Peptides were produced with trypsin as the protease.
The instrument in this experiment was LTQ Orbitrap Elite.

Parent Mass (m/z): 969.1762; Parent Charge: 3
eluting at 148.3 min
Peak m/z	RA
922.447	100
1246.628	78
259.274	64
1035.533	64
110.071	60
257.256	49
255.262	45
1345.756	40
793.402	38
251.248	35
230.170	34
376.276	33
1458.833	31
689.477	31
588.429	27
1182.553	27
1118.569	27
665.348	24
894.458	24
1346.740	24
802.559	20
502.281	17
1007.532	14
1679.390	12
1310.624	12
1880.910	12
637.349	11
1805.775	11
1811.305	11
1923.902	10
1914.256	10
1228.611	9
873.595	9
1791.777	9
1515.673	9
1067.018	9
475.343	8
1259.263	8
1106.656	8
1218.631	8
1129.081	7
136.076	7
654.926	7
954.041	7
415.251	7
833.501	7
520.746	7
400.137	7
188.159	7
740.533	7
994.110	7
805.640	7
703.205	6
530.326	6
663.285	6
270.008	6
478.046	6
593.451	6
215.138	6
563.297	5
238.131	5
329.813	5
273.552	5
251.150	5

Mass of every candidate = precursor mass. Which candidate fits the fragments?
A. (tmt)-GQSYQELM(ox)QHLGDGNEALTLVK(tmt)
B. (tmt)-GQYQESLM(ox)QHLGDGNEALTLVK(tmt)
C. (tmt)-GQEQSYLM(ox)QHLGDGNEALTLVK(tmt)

Candidate A: (tmt)-GQSYQELM(ox)QHLGDGNEALTLVK(tmt).

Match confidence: very high, 99%
Fragment annotation: {"110.071": "immonium H", "136.076": "immonium Y", "215.138": "internal LT", "230.170": "intact tag", "251.150": "internal HL", "376.276": "y1", "415.251": "b2", "475.343": "y2", "502.281": "b3", "588.429": "y3", "637.349": "a4", "665.348": "b4", "689.477": "y4", "793.402": "b5", "802.559": "y5", "873.595": "y6", "894.458": "a6", "922.447": "b6", "1007.532": "a7", "1035.533": "b7", "1118.569": "b8-CH4SO", "1182.553": "b8", "1246.628": "b9-CH4SO", "1310.624": "b9", "1345.756": "y11", "1458.833": "y12"}